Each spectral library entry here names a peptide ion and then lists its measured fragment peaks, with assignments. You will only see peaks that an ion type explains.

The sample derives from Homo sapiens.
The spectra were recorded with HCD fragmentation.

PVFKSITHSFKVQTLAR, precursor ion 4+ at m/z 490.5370
110.072 32 immonium H
120.082 41 immonium F
158.093 6 y1-NH3+
169.135 100 a2+
173.130 11 internal SI-CO
175.120 25 y1+
187.145 4 internal IT-CO
197.130 37 b2+
201.125 9 internal SI
215.141 7 internal IT
225.100 10 internal HS
229.130 6 y2-NH3+
239.116 15 internal TH
246.157 17 y2+
276.172 28 internal FK
342.215 2 y3-NH3+
344.198 7 b3+
359.243 18 y3+
363.204 4 internal FKS
439.233 5 internal SITH
442.281 4 y4-H2O+
460.291 60 y4+
462.274 7 internal VFKS
571.323 17 y5-NH3+
585.331 9 y10-NH3++
588.350 12 y5+
635.855 4 y11-NH3++
636.355 5 y11-NH3++ M+1
644.368 2 y11++
670.394 5 y6-NH3+
686.403 2 b12++
687.420 17 y6+
735.911 9 y13-NH3++
815.515 2 y7+
962.587 5 y8+
1032.590 7 y9-NH3+
How sure: 0.99

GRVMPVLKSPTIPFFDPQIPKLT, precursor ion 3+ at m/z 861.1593
181.097 11 internal PT-H2O
183.149 8 internal IP-CO
185.092 6 internal SP
198.124 4 internal PQ-CO
199.108 8 internal PT
211.144 8 internal IP
217.134 11 internal PF-CO
226.120 34 internal PQ
226.155 68 internal PK
245.129 14 internal PF
268.129 10 internal SPT-H2O
286.139 6 internal SPT
294.182 9 internal PTI-H2O
312.191 5 internal PTI
339.202 14 internal PQI
339.240 25 internal IPK
361.244 5 y3+
399.223 6 internal SPTI
444.239 21 b4+
458.298 82 y4+
475.785 8 b9-H2O++
484.790 22 b9++
507.225 41 internal PFFD
533.314 6 b10++
571.383 7 y5+
574.836 10 b11-H2O++
583.841 9 b11++
631.376 22 b12-H2O++
651.858 15 y11++
677.434 14 internal PQIPKL
725.451 11 a7+
732.333 15 internal PFFDPQ
753.444 60 b7+
762.442 6 b14++
796.493 71 y7+
807.450 5 y14++
835.979 5 b15++
881.539 45 b8+
893.490 43 b16++
911.524 9 y8+
940.579 6 a9+
968.572 30 b9+
1006.046 25 b18++
1048.592 7 b10-NH3+
1058.594 8 y9+
1062.588 22 b19++
1166.672 7 b11+
1205.656 7 y10+
1251.766 20 a12+
1279.758 49 b12+
1302.711 100 y11+
1613.899 11 y14+
1700.922 5 y15+
1785.966 7 b16+
How sure: 0.99

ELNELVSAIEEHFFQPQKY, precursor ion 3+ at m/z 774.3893
120.080 10 immonium F
136.075 10 immonium Y
169.097 5 internal VS-H2O
185.164 12 internal LV-CO
187.107 6 internal VS
198.123 6 internal QP-CO
213.159 8 internal LV
215.138 100 a2+
216.097 14 internal NE-CO
225.123 26 b2-H2O+
226.082 23 internal NE-H2O
226.118 45 internal QP
228.133 7 internal LN
240.134 27 internal VSA-H2O
243.133 28 b2+
244.092 67 internal NE
257.160 5 internal QK
258.144 8 internal VSA
272.160 6 internal SAI
293.149 6 y2-NH3+
310.175 49 y2+
329.181 5 a3+
339.165 62 b3-H2O+
340.149 13 b3-NH3+
354.213 32 internal PQK
357.176 51 b3+
371.228 7 internal LVSA
401.202 5 internal SAIE
420.223 6 y3-H2O+
421.206 5 y3-NH3+
438.233 5 y3+
456.244 5 internal NELV
468.207 40 b4-H2O+
486.218 12 b4+
518.258 11 y4-NH3+
535.286 57 y4+
543.217 5 internal EEHF
560.260 11 internal HFFQ
646.317 8 y5-NH3+
810.411 9 y6+
812.389 9 y13++
812.892 13 y13++ M+1
861.925 7 y14++
862.425 8 y14++ M+1
957.480 8 y7+
1094.539 11 y8+
1223.578 6 y9+
1352.622 10 y10+
1465.711 6 y11+
1623.777 6 y13+
1624.776 10 y13+ M+1
How sure: 0.99